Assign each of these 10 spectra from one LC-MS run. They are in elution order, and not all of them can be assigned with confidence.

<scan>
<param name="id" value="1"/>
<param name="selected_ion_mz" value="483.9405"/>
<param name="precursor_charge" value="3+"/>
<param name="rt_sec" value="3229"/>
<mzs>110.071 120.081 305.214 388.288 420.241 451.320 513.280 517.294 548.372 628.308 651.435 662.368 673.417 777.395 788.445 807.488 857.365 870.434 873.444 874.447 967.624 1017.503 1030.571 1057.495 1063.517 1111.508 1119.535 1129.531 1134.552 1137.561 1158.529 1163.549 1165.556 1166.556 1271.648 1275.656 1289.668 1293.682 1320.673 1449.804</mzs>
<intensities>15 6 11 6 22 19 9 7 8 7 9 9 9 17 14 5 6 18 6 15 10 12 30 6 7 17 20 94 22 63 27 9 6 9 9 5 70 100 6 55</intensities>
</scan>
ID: [TMTpro]-DIEDSIK[TMTpro] with a sodium ion in place of a proton (+21.982 Da); the site is not settled (0.40)
Assigned peaks: 451.320 is y1, 651.435 is y3, 788.445 is y4, 1030.571 is y6, 420.241 is b1, 662.368 is b3, 1449.804 is p, 305.214 is tag ion

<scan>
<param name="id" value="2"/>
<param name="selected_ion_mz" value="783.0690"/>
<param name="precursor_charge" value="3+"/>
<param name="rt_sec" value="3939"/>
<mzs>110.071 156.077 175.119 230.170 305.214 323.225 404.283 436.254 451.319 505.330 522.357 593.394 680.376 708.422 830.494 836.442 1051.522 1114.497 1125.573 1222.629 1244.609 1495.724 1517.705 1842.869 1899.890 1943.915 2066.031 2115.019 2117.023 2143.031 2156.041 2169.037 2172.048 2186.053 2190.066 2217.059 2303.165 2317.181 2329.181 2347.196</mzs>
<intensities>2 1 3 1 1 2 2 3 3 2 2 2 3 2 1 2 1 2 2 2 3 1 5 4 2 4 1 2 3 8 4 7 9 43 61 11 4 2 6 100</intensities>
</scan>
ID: [TMTpro]-VTPVEGSEIGSETLSVSSSR + a sodium ion in place of a proton (+21.982 Da) (site open) (0.40)
Assigned peaks: 175.119 is y1, 836.442 is y8, 1222.629 is y12, 1517.705 is y15, 1842.869 is y18, 1943.915 is y19, 404.283 is b1, 505.330 is b2, 830.494 is b5, 1125.573 is b8, 2347.196 is p, 305.214 is tag ion

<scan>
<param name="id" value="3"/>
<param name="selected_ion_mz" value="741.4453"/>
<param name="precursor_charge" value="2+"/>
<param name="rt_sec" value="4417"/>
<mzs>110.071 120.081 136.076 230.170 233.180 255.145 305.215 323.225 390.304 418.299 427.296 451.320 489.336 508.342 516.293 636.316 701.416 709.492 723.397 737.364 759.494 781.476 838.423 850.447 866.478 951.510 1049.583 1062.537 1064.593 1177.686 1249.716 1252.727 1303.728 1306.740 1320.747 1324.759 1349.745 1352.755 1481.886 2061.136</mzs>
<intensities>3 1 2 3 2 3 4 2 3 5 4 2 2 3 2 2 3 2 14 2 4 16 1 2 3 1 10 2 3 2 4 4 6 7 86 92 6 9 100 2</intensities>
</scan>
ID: [TMTpro]-ILDLYSK[TMTpro] with a sodium ion in place of a proton (+21.982 Da) (unlocalised) (0.30) or [TMTpro]-LYTVSYK[TMTpro] (0.10)
Assigned peaks, assuming the first: 451.320 is y1, 701.416 is y3, 951.510 is y5, 1064.593 is y6, 418.299 is b1, 781.476 is b4, 390.304 is a1, 1481.886 is p, 136.076 is imm Y, 305.215 is tag ion

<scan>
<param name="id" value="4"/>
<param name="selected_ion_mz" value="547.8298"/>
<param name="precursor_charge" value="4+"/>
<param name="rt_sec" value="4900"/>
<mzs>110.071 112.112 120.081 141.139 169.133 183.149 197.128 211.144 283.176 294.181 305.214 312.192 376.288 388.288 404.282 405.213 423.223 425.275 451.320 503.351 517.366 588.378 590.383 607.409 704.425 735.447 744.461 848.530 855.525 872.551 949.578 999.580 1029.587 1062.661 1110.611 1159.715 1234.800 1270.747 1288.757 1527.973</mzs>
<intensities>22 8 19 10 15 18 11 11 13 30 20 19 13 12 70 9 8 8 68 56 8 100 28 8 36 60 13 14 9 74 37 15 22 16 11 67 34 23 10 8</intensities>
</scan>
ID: [TMTpro]-VVSNT[Dehydrated]IEPLTLFHK[TMTpro] (0.80) or [TMTpro]-VVSNTIE[Dehydrated]PLTLFHK[TMTpro] (0.05)
Assigned peaks, assuming the first: 451.320 is y1, 588.378 is y2, 735.447 is y3, 848.530 is y4, 949.578 is y5, 1062.661 is y6, 1159.715 is y7, 1288.757 is y8, 404.282 is b1, 503.351 is b2, 590.383 is b3, 704.425 is b4, 1029.587 is b7, 1270.747 is y8-H2O, 376.288 is a1, 169.133 is int(T[Dehydrated]I-CO), 183.149 is int(PL-CO), 197.128 is int(T[Dehydrated]I), 211.144 is int(PL), 294.181 is int(PLT-H2O), 312.192 is int(PLT), 423.223 is int(T[Dehydrated]IEP), 425.275 is int(PLTL), 110.071 is imm H, 120.081 is imm F, 305.214 is tag ion

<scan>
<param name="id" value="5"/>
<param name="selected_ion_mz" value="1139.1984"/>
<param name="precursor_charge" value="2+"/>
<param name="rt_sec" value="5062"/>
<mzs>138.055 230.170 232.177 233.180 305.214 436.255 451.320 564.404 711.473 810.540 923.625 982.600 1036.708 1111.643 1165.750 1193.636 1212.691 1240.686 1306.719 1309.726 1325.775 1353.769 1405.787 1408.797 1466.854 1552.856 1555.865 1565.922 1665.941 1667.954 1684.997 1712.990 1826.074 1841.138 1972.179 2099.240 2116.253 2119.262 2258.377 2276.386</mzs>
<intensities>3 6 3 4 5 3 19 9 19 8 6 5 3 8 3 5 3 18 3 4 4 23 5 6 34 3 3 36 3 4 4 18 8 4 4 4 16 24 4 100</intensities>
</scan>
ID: [TMTpro]-MNK[TMTpro]EEILVFIK[TMTpro] selected as M+1 (0.99)
Assigned peaks: 451.320 is y1, 564.404 is y2, 711.473 is y3, 810.540 is y4, 923.625 is y5, 1036.708 is y6, 1165.750 is y7, 1841.138 is y10, 436.255 is b1, 982.600 is b3, 1111.643 is b4, 1240.686 is b5, 1353.769 is b6, 1466.854 is b7, 1565.922 is b8, 1712.990 is b9, 1826.074 is b10, 1212.691 is a5, 1325.775 is a6, 1684.997 is a9, 2276.386 is p, 305.214 is tag ion

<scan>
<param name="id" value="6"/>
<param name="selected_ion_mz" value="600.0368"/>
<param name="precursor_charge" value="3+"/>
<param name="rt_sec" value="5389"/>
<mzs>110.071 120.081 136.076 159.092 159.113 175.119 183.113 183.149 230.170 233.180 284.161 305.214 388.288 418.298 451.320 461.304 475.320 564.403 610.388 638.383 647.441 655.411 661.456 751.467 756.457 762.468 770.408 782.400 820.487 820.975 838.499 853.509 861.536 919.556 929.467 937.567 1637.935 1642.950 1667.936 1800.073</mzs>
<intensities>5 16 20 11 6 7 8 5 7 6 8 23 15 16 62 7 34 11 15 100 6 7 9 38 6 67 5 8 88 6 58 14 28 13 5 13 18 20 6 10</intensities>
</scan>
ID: [TMTpro]-LGYISVVDT[Dehydrated]LK[TMTpro] (0.85)
Assigned peaks: 451.320 is y1, 564.403 is y2, 647.441 is y3, 762.468 is y4, 861.536 is y5, 418.298 is b1, 475.320 is b2, 638.383 is b3, 751.467 is b4, 838.499 is b5, 937.567 is b6, 820.487 is b5-H2O, 919.556 is b6-H2O, 610.388 is a3, 136.076 is imm Y, 305.214 is tag ion

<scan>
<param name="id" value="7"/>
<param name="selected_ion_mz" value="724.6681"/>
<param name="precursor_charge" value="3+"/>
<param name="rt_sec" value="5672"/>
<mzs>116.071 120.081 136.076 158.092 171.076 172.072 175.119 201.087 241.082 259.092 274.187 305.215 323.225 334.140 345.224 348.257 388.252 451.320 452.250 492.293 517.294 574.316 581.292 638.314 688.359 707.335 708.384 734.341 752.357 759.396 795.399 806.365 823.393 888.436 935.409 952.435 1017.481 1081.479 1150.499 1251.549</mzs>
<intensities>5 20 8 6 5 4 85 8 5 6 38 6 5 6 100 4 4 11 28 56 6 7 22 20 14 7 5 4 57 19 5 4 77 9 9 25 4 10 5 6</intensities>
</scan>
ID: [TMTpro]-M[Oxidation]EGNAEESTLFC[Trioxidation]FAVR (0.85)
Assigned peaks: 175.119 is y1, 274.187 is y2, 345.224 is y3, 492.293 is y4, 452.250 is b1, 581.292 is b2, 638.314 is b3, 752.357 is b4, 823.393 is b5, 952.435 is b6, 1081.479 is b7, 158.092 is y1-NH3, 517.294 is b2-CH4SO, 574.316 is b3-CH4SO, 688.359 is b4-CH4SO, 734.341 is b4-H2O, 759.396 is b5-CH4SO, 806.365 is b5-NH3, 888.436 is b6-CH4SO, 935.409 is b6-NH3, 1017.481 is b7-CH4SO, 1150.499 is b8-H2O, 1251.549 is b9-H2O, 795.399 is a5, 172.072 is int(GN), 201.087 is int(AE), 241.082 is int(EE-H2O), 259.092 is int(EE), 120.081 is imm F, 305.215 is tag ion

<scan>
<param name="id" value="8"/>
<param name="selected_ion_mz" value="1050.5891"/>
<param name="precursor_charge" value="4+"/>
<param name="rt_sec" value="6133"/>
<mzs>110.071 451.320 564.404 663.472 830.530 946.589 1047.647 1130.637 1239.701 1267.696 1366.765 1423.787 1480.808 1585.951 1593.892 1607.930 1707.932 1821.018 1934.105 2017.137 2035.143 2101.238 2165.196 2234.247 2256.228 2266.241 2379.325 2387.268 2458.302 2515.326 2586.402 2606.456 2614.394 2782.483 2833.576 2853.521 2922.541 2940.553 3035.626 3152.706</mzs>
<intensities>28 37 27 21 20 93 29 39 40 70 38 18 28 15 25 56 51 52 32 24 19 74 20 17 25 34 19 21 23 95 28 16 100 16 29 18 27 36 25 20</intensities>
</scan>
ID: no reliable match

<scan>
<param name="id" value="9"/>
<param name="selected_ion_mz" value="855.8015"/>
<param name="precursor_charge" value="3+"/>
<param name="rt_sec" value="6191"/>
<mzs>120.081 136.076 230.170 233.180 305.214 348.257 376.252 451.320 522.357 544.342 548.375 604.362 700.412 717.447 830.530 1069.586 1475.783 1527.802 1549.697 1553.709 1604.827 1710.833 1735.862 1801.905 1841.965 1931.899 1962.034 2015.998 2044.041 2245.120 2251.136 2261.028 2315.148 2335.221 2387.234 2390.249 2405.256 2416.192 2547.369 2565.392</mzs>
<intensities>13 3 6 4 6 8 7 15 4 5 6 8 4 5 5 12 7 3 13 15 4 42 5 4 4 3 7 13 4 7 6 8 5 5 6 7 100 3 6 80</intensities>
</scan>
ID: [TMTpro]-ALDLLMESNTIVQSMAAK[TMTpro] + a sodium ion in place of a proton (+21.982 Da) (site open) (0.90)
Assigned peaks: 451.320 is y1, 522.357 is y2, 1604.827 is y12, 1735.862 is y13, 1962.034 is y15, 376.252 is b1, 604.362 is b3, 717.447 is b4, 830.530 is b5, 1527.802 is b11, 1841.965 is b14, 2044.041 is b16, 348.257 is a1, 2565.392 is p, 305.214 is tag ion

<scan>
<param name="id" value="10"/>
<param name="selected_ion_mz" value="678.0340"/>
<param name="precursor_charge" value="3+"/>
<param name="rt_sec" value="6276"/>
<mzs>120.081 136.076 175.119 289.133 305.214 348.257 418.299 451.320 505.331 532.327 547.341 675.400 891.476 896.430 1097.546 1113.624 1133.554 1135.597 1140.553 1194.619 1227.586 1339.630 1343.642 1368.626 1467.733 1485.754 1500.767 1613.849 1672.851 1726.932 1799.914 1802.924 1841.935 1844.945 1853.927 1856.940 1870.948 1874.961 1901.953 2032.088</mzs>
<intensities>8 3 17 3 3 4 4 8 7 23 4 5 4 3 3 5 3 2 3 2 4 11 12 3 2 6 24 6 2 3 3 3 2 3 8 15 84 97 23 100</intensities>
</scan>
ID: no reliable match

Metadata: Derived from Rattus norvegicus. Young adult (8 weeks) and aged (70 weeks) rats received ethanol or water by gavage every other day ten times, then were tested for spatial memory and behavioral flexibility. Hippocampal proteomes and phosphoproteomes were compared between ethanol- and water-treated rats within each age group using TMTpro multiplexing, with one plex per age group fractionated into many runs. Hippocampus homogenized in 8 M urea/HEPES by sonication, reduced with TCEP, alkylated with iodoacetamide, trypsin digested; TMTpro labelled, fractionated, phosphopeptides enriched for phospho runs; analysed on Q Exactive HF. Experimental condition: material: hippocampus; time: aged (70 weeks old at start); tmt mix: ethanol gavage and water gavage rats; fraction: 16. Digestion enzyme: trypsin. Instrument used: Q Exactive HF.